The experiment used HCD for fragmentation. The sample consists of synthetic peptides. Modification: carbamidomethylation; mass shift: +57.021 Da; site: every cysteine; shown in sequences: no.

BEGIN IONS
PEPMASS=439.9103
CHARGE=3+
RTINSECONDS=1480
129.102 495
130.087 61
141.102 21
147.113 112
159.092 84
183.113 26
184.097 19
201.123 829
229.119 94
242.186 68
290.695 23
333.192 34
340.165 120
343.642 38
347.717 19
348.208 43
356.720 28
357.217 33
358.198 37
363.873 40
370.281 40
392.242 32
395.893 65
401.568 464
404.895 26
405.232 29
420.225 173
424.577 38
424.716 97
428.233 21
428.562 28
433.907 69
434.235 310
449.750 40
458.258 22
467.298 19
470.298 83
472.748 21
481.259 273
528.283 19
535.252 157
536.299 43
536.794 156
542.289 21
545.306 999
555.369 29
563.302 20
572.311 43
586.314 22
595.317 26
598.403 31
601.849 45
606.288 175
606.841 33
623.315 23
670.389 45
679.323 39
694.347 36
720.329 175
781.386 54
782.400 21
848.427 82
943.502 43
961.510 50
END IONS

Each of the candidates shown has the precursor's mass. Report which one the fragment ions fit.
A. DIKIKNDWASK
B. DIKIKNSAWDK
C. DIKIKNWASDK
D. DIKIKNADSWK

Answer: D
Matches among the b and y ions: 15 for A, 15 for B, 15 for C and 19 for D.

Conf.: 99%
Labelled peaks: 129.102 y(1)-H2O, 130.087 y(1)-NH3, 147.113 y(1), 159.092 imm W, 201.123 a(2), 229.119 b(2), 242.186 int(IK), 290.695 b(5)-H2O(2+), 333.192 y(2), 347.717 b(6)-H2O(2+), 348.208 b(6)-NH3(2+), 356.720 b(6)(2+), 357.217 b(3), 363.873 y(9)(3+), 370.281 int(KIK), 392.242 b(7)(2+), 401.568 y(10)(3+), 420.225 y(3), 424.716 y(7)(2+), 433.907 prec-H2O(3+), 434.235 prec-NH3(3+), 449.750 b(8)(2+), 470.298 b(4), 472.748 y(8)-NH3(2+), 481.259 y(8)(2+), 535.252 y(4), 536.299 y(9)-H2O(2+), 536.794 y(9)-NH3(2+), 545.306 y(9)(2+), 586.314 b(10)(2+), 601.849 y(10)(2+), 606.288 y(5), 720.329 y(6), 848.427 y(7), 943.502 y(8)-H2O, 961.510 y(8)